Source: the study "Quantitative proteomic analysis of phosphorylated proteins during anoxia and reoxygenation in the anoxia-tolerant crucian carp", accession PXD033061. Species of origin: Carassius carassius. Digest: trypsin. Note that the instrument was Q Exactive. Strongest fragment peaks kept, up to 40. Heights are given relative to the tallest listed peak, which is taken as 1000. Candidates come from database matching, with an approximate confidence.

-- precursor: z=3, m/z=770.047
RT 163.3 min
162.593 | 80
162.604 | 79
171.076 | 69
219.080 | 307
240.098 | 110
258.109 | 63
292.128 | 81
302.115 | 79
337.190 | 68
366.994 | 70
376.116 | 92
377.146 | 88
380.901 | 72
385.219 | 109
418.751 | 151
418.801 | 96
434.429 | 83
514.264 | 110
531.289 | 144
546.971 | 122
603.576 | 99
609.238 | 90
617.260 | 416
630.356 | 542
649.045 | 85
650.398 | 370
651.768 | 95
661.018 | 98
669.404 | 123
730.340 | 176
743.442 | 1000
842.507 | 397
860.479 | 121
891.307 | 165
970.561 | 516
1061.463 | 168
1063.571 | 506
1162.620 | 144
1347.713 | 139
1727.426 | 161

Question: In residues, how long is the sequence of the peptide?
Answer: A total of 19 residues.

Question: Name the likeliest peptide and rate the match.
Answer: DMEQLIEMANYQVLVQQQK
Certainty: near certain, 99%

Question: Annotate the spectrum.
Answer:
ion	m/z
a2	219.080
internal EQ-H2O	240.098
internal EQ	258.109
internal YQ	292.128
b3	376.116
y3-H2O	385.219
y4-NH3	514.264
y4	531.289
b5	617.260
y5	630.356
b6	730.340
y6	743.442
y7	842.507
y8	970.561
b9	1061.463

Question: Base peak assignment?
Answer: The peak at m/z 743.442 is assigned to y6, which represents the last 6 residues (LVQQQK), charge 1+.

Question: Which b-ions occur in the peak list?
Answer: b3, b5, b6 and b9.